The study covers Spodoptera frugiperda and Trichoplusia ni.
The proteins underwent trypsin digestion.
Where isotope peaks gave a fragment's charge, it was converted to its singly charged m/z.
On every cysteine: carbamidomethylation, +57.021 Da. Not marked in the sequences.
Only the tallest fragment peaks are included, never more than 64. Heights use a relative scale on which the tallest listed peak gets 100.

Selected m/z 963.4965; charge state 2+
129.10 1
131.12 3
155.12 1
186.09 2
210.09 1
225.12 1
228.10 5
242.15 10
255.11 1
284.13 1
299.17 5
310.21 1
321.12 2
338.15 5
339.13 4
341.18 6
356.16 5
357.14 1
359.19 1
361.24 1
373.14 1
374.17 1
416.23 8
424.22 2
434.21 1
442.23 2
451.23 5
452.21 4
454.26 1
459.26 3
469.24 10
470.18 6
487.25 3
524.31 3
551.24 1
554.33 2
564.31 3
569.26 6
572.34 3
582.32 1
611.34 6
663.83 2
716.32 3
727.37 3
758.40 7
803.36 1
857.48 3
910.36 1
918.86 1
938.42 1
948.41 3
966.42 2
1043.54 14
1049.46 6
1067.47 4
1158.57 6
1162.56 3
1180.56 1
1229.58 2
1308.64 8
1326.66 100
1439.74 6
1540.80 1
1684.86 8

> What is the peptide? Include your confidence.
IQGSTIPADGEVFSYTLK
Confidence in the match: very strong, 99%

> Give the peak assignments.
y1-18 = 129.10, internal QG = 186.09, b2-17 = 225.12, b2 = 242.15, internal PAD = 284.13, b3 = 299.17, internal GSTI = 359.19, y3 = 361.24, internal ADGE = 373.14, internal QGST = 374.17, a5 = 459.26, b5-18 = 469.24, b5 = 487.25, y4 = 524.31, internal PADGEV = 569.26, b6-18 = 582.32, y5 = 611.34, y12^2 = 663.83, y6 = 758.40, y7 = 857.48, y9 = 1043.54, y10 = 1158.57, y12-18 = 1308.64, y12 = 1326.66, y13 = 1439.74, y14 = 1540.80, y16 = 1684.86